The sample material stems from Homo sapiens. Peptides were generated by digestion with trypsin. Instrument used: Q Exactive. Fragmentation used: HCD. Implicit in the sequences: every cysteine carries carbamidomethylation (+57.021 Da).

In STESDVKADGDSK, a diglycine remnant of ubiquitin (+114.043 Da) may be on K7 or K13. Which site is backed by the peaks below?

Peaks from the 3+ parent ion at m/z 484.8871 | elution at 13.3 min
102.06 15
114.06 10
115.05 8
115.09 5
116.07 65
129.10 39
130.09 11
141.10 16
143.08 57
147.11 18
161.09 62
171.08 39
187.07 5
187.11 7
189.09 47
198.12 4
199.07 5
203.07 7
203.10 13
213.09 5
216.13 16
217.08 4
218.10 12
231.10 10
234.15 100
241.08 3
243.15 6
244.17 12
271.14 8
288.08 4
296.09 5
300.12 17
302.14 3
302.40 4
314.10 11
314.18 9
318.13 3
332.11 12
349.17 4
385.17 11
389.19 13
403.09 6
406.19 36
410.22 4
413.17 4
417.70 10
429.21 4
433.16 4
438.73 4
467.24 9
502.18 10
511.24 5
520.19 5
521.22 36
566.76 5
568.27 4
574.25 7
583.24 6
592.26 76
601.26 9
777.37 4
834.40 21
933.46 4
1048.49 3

Position of the modification: K7. Written out: STESDVK(gg)ADGDSK. For y2 at 234.15, y4 at 406.19 and y6 at 592.26, K7 gives a match and placement on K13 gives none.

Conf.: 99%
Marked peaks:
102.06,E immonium
129.10,y1-H2O
130.09,y1-NH3
147.11,y1
161.09,a2
171.08,b2-H2O
187.07,int. AD
189.09,b2
199.07,int. ES-H2O
203.07,int. SD
203.10,int. TE-CO
213.09,int. TE-H2O
216.13,y2-H2O
217.08,int. ES
231.10,int. TE
234.15,y2
288.08,int. DGD
300.12,b3-H2O
302.14,int. SDV
314.10,int. ESD-H2O
314.18,int. K(gg)A
318.13,b3
332.11,int. ESD
349.17,y3
406.19,y4
417.70,y7(2+)
429.21,int. K(gg)AD
433.16,int. TESD
467.24,y8(2+)
502.18,b5-H2O
520.19,b5
521.22,y5
568.27,y10(2+)
574.25,y6-H2O
592.26,y6
601.26,b11-H2O(2+)
834.40,y7
933.46,y8
1048.49,y9